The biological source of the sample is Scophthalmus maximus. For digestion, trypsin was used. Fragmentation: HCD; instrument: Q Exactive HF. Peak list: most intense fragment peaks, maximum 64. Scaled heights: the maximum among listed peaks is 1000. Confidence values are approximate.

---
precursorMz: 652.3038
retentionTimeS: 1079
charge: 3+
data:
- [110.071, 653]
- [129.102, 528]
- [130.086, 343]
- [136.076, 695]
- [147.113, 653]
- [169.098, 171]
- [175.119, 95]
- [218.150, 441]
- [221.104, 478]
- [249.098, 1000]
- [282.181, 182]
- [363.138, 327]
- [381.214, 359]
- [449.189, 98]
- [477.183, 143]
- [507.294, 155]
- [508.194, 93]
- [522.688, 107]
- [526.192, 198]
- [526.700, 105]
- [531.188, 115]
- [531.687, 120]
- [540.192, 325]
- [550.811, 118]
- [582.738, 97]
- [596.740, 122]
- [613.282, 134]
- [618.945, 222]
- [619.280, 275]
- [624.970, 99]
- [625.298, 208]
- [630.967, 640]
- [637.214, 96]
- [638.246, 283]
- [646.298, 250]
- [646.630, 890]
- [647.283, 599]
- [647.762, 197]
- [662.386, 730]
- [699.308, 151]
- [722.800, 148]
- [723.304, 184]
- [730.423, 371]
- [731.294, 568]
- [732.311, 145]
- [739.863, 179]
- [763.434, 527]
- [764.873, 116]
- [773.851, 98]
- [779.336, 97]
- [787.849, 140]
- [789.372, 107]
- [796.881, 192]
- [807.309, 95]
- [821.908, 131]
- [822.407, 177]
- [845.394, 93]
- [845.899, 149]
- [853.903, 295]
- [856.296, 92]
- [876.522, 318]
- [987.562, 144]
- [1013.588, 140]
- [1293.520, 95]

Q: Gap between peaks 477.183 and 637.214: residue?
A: The residue matching the gap of 160.031 is cysteine (C) with carbamidomethylation, residue mass 160.031.

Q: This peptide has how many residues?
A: Residues: 17.

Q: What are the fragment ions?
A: 147.113 y1 | 218.150 y2 | 381.214 y3 | 662.386 y6 | 763.434 y7 | 876.522 y8 | 1013.588 y9 | 507.294 y9 2+ | 550.811 y10 2+ | 739.863 y13 2+ | 796.881 y14 2+ | 853.903 y15 2+ | 249.098 b2 | 363.138 b3 | 477.183 b4 | 637.214 b5 | 540.192 b9 2+ | 596.740 b10 2+ | 1293.520 b11 | 731.294 b13 2+ | 787.849 b14 2+ | 129.102 y1-H2O | 130.086 y1-NH3 | 821.908 y15-CH4SO 2+ | 845.394 y15-NH3 2+ | 531.188 b9-H2O 2+ | 638.246 b11-H2O 2+ | 779.336 b14-NH3 2+ | 221.104 a2 | 449.189 a4 | 630.967 p-CH4SO 3+ | 646.298 p-H2O 3+ | 646.630 p-NH3 3+ | 169.098 int PA | 282.181 int PAI | 110.071 immonium H | 136.076 immonium Y | 531.687 b9-H2O 2+ 13C | 822.407 y15-CH4SO 2+ 13C | 845.899 y15-NH3 2+ 13C

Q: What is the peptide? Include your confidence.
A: (-17.03)-QHNNC(+57.02)M(+15.99)ASHLTPAIYAK (confident, 99%)

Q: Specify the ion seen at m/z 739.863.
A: The ion y13 2+ gives the peak at m/z 739.863; it corresponds to the last 13 residues (CMASHLTPAIYAK), charge 2+.

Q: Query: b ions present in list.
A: b2, b3, b4, b5, b9, b10, b11, b13 and b14.

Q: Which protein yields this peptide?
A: Creatine kinase U-type, mitochondrial (A0A8D3CWW5), residues 71 to 87; the same sequence is also encoded elsewhere (other genes: 5).